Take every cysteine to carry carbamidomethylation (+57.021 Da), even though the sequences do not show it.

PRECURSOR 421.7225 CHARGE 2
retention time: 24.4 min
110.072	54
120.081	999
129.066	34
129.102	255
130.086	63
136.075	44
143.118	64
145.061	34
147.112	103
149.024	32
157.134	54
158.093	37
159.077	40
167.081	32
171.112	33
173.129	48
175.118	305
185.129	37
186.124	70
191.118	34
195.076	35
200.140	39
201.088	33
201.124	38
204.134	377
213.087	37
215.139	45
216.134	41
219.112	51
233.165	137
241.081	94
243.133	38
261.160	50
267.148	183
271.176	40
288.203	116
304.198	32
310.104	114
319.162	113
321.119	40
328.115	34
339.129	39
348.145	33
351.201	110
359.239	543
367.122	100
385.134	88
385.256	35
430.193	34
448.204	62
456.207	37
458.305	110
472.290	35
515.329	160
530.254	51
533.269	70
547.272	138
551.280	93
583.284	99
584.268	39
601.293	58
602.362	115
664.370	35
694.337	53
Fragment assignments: y1-NH3 (158.09) | y1 (175.12) | a2 (213.09) | b2 (241.08) | y2-NH3 (271.18) | y2 (288.20) | b3-H2O (310.10) | b3 (328.12) | y3 (359.24) | b4-H2O (367.12) | b4 (385.13) | y4 (458.31) | y5 (515.33) | y6 (602.36)
Proposed sequence: (pyro)-QESGVALR
Match confidence: 0.99
Modified residues: cyclisation to pyroglutamate on the N-terminus | Elemental formula: C35H59N11O13 | Calculated monoisotopic mass: 841.4294 Da | Precursor mass error: +1.3 ppm | Matched intensity: 31% | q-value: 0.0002 | Precursor neutral mass: 841.430 Da | Residues the ladder does not order: Q1-E2

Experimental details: Digested with trypsin. The mass spectrometer used was Q Exactive, with HCD as the fragmentation method.